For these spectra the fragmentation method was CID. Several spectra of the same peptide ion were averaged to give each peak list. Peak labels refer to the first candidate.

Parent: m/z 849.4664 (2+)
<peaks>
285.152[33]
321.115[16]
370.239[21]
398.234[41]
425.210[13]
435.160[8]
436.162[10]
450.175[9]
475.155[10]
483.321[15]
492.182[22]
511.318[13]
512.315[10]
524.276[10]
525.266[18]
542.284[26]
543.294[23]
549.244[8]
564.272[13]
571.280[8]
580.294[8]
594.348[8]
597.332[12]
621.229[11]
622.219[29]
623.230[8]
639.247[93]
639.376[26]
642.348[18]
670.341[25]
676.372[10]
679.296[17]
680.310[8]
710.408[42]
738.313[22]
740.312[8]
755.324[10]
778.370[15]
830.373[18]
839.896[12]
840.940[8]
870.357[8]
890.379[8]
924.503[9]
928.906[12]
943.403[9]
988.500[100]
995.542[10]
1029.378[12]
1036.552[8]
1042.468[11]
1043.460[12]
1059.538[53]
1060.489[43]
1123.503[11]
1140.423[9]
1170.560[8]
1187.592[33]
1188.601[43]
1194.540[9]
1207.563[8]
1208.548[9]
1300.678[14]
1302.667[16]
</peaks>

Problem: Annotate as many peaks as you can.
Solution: y4 (564.272), y5 +D (679.296), y6 +V (778.370), y8 +PL (988.500), y9 +A (1059.538), y10 +Q (1187.592), y11 +I (1300.678), b3 +GLN (285.152), b4 +I (398.234), b5 +I (511.318), b6 +Q (639.376), b7 +A (710.408), y8-CH4SO (924.503), y9-CH4SO (995.542), y10-NH3 (1170.560), a4 (370.239), a5 (483.321), precursor-NH3 2+ (840.940), y5 iso1 (680.310), y10 iso1 (1188.601)

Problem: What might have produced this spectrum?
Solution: GLNIIQAPLVDM[Oxidation]EIR
Est. probability: 99%

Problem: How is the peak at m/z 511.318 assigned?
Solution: m/z 511.318, ion b5, the first 5 residues (GLNII), charge 1+.

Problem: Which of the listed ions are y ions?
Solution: y4, y5, y6, y8, y9, y10 and y11.

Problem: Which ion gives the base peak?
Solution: That peak, m/z 988.500, is y8: the last 8 residues (PLVDMEIR), charge 1+.